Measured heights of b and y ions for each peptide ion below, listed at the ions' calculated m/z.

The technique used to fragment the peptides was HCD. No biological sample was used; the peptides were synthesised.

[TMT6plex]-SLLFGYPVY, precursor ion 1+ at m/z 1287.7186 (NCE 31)
m/z=281.150 | height=10 | label=y2+
m/z=317.202 | height=110 | label=b1+
m/z=378.202 | height=80 | label=y3+
m/z=430.286 | height=330 | label=b2+
m/z=541.266 | height=20 | label=y4+
m/z=543.370 | height=580 | label=b3+
m/z=690.439 | height=440 | label=b4+
m/z=747.460 | height=1000 | label=b5+
m/z=910.524 | height=830 | label=b6+
m/z=1007.576 | height=40 | label=b7+
m/z=1106.645 | height=100 | label=b8+

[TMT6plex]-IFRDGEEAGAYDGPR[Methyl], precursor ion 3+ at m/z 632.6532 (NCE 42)
m/z=172.108 | height=100 | label=y3++
m/z=189.135 | height=260 | label=y1+
m/z=286.187 | height=50 | label=y2+
m/z=323.716 | height=40 | label=b3++
m/z=343.209 | height=1000 | label=y3+
m/z=343.254 | height=100 | label=b1+
m/z=381.229 | height=100 | label=b4++
m/z=409.740 | height=10 | label=b5++
m/z=458.236 | height=50 | label=y4+
m/z=474.261 | height=70 | label=b6++
m/z=490.323 | height=60 | label=b2+
m/z=538.782 | height=120 | label=b7++
m/z=574.301 | height=40 | label=b8++
m/z=602.812 | height=210 | label=b9++
m/z=621.299 | height=50 | label=y5+
m/z=638.330 | height=170 | label=b10++
m/z=692.336 | height=40 | label=y6+
m/z=719.862 | height=30 | label=b11++
m/z=749.358 | height=90 | label=y7+
m/z=777.375 | height=200 | label=b12++
m/z=805.886 | height=40 | label=b13++
m/z=820.395 | height=90 | label=y8+
m/z=854.412 | height=10 | label=b14++
m/z=947.515 | height=10 | label=b6+
m/z=949.437 | height=40 | label=y9+
m/z=1135.501 | height=30 | label=y11+
m/z=1204.616 | height=20 | label=b9+
m/z=1250.528 | height=20 | label=y12+
m/z=1275.653 | height=30 | label=b10+

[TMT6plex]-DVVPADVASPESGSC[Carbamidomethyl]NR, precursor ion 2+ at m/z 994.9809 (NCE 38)
m/z=175.119 | height=70 | label=y1+
m/z=289.162 | height=20 | label=y2+
m/z=345.197 | height=690 | label=b1+
m/z=444.266 | height=1000 | label=b2+
m/z=449.193 | height=20 | label=y3+
m/z=536.225 | height=10 | label=y4+
m/z=543.334 | height=780 | label=b3+
m/z=593.246 | height=30 | label=y5+
m/z=640.387 | height=20 | label=b4+
m/z=680.278 | height=170 | label=y6+
m/z=711.424 | height=30 | label=b5+
m/z=809.321 | height=10 | label=y7+
m/z=826.451 | height=180 | label=b6+
m/z=906.373 | height=130 | label=y8+
m/z=925.519 | height=40 | label=b7+
m/z=993.405 | height=70 | label=y9+
m/z=996.556 | height=40 | label=b8+
m/z=1064.443 | height=80 | label=y10+
m/z=1083.588 | height=30 | label=b9+
m/z=1163.511 | height=240 | label=y11+
m/z=1278.538 | height=40 | label=y12+
m/z=1349.575 | height=20 | label=y13+
m/z=1446.628 | height=270 | label=y14+
m/z=1545.696 | height=30 | label=y15+
m/z=1644.765 | height=20 | label=y16+

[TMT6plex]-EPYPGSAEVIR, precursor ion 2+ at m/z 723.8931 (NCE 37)
m/z=175.119 | height=420 | label=y1+
m/z=288.203 | height=50 | label=y2+
m/z=359.213 | height=990 | label=b1+
m/z=387.271 | height=180 | label=y3+
m/z=414.732 | height=80 | label=y8++
m/z=456.266 | height=130 | label=b2+
m/z=496.264 | height=10 | label=y9++
m/z=516.314 | height=30 | label=y4+
m/z=587.351 | height=40 | label=y5+
m/z=619.329 | height=350 | label=b3+
m/z=731.405 | height=70 | label=y7+
m/z=773.403 | height=70 | label=b5+
m/z=828.457 | height=420 | label=y8+
m/z=860.435 | height=60 | label=b6+
m/z=931.472 | height=70 | label=b7+
m/z=991.521 | height=60 | label=y9+
m/z=1060.515 | height=210 | label=b8+
m/z=1088.573 | height=1000 | label=y10+
m/z=1159.583 | height=70 | label=b9+
m/z=1272.667 | height=50 | label=b10+

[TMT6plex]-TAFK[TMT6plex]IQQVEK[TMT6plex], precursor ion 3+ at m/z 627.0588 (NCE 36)
m/z=331.218 | height=375 | label=b1+
m/z=376.276 | height=750 | label=y1+
m/z=402.255 | height=250 | label=b2+
m/z=453.794 | height=750 | label=b4++
m/z=505.318 | height=875 | label=y2+
m/z=510.336 | height=500 | label=b5++
m/z=549.323 | height=250 | label=b3+
m/z=574.366 | height=750 | label=b6++
m/z=604.387 | height=625 | label=y3+
m/z=638.395 | height=1000 | label=b7++
m/z=665.927 | height=250 | label=y7++
m/z=687.929 | height=375 | label=b8++
m/z=732.445 | height=625 | label=y4+
m/z=739.461 | height=375 | label=y8++
m/z=752.450 | height=500 | label=b9++
m/z=774.979 | height=625 | label=y9++
m/z=860.504 | height=750 | label=y5+
m/z=906.581 | height=125 | label=b4+
m/z=973.588 | height=375 | label=y6+

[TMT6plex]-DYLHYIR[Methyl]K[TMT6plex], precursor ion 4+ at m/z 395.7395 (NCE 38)
m/z=273.700 | height=10 | label=y2++
m/z=320.538 | height=100 | label=y5+++
m/z=330.242 | height=80 | label=y3++
m/z=345.197 | height=1000 | label=b1+
m/z=376.276 | height=170 | label=y1+
m/z=379.705 | height=30 | label=b4++
m/z=411.774 | height=530 | label=y4++
m/z=480.303 | height=220 | label=y5++
m/z=508.260 | height=680 | label=b2+
m/z=536.845 | height=50 | label=y6++
m/z=618.377 | height=10 | label=y7++
m/z=621.345 | height=240 | label=b3+
m/z=758.403 | height=10 | label=b4+

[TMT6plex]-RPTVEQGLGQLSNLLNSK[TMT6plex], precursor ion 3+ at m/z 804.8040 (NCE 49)
m/z=292.690 | height=120 | label=b3++
m/z=342.224 | height=80 | label=b4++
m/z=376.276 | height=810 | label=y1+
m/z=386.271 | height=830 | label=b1+
m/z=406.745 | height=570 | label=b5++
m/z=463.308 | height=930 | label=y2+
m/z=470.774 | height=520 | label=b6++
m/z=483.324 | height=30 | label=b2+
m/z=499.285 | height=1000 | label=b7++
m/z=555.827 | height=300 | label=b8++
m/z=559.343 | height=70 | label=y8++
m/z=577.351 | height=870 | label=y3+
m/z=584.338 | height=330 | label=b9++
m/z=648.367 | height=360 | label=b10++
m/z=683.440 | height=140 | label=b4+
m/z=690.435 | height=440 | label=y4+
m/z=803.519 | height=50 | label=y5+
m/z=812.483 | height=600 | label=b5+
m/z=940.541 | height=240 | label=b6+
m/z=997.563 | height=660 | label=b7+
m/z=1110.647 | height=170 | label=b8+
m/z=1167.668 | height=400 | label=b9+
m/z=1295.727 | height=90 | label=b10+

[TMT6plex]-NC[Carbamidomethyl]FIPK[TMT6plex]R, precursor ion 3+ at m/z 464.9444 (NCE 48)
m/z=175.119 | height=740 | label=y1+
m/z=315.218 | height=150 | label=y3++
m/z=344.213 | height=660 | label=b1+
m/z=371.760 | height=40 | label=y4++
m/z=445.295 | height=30 | label=y5++
m/z=504.244 | height=1000 | label=b2+
m/z=525.310 | height=40 | label=y6++
m/z=629.430 | height=120 | label=y3+
m/z=651.312 | height=370 | label=b3+
m/z=742.514 | height=20 | label=y4+
m/z=764.396 | height=80 | label=b4+
m/z=889.582 | height=20 | label=y5+

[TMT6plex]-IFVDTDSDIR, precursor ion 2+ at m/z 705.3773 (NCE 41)
m/z=175.119 | height=260 | label=y1+
m/z=288.203 | height=1000 | label=y2+
m/z=343.254 | height=220 | label=b1+
m/z=490.262 | height=110 | label=y4+
m/z=490.323 | height=150 | label=b2+
m/z=589.391 | height=70 | label=b3+
m/z=605.289 | height=10 | label=y5+
m/z=704.418 | height=170 | label=b4+
m/z=706.337 | height=120 | label=y6+
m/z=805.466 | height=20 | label=b5+
m/z=821.364 | height=20 | label=y7+
m/z=920.493 | height=90 | label=b6+
m/z=1007.525 | height=10 | label=b7+
m/z=1067.500 | height=50 | label=y9+
m/z=1122.552 | height=90 | label=b8+

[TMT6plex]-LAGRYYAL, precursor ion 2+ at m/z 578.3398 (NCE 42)
m/z=132.102 | height=425 | label=y1+
m/z=203.139 | height=400 | label=y2+
m/z=314.211 | height=1000 | label=b4++
m/z=343.254 | height=775 | label=b1+
m/z=395.742 | height=200 | label=b5++
m/z=414.291 | height=625 | label=b2+
m/z=471.313 | height=375 | label=b3+
m/z=477.274 | height=225 | label=b6++
m/z=512.792 | height=150 | label=b7++
m/z=627.414 | height=50 | label=b4+
m/z=685.367 | height=50 | label=y5+
m/z=742.388 | height=150 | label=y6+
m/z=813.425 | height=675 | label=y7+

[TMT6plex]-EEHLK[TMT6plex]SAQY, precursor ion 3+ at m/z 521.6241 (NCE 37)
m/z=182.081 | height=710 | label=y1+
m/z=310.140 | height=70 | label=y2+
m/z=313.161 | height=720 | label=b3++
m/z=359.213 | height=150 | label=b1+
m/z=369.703 | height=150 | label=b4++
m/z=488.255 | height=730 | label=b2+
m/z=548.332 | height=530 | label=b5++
m/z=591.848 | height=320 | label=b6++
m/z=625.314 | height=1000 | label=b3+
m/z=627.366 | height=460 | label=b7++
m/z=691.396 | height=200 | label=b8++
m/z=825.467 | height=220 | label=y5+
m/z=938.551 | height=140 | label=y6+

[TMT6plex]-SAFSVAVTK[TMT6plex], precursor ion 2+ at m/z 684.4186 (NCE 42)
m/z=317.202 | height=980 | label=b1+
m/z=376.276 | height=730 | label=y1+
m/z=388.239 | height=1000 | label=b2+
m/z=477.323 | height=830 | label=y2+
m/z=535.308 | height=690 | label=b3+
m/z=576.392 | height=350 | label=y3+
m/z=622.340 | height=960 | label=b4+
m/z=647.429 | height=440 | label=y4+
m/z=721.408 | height=510 | label=b5+
m/z=746.497 | height=120 | label=y5+
m/z=792.445 | height=670 | label=b6+
m/z=833.529 | height=150 | label=y6+
m/z=891.514 | height=170 | label=b7+
m/z=980.598 | height=60 | label=y7+
m/z=992.561 | height=30 | label=b8+
m/z=1051.635 | height=40 | label=y8+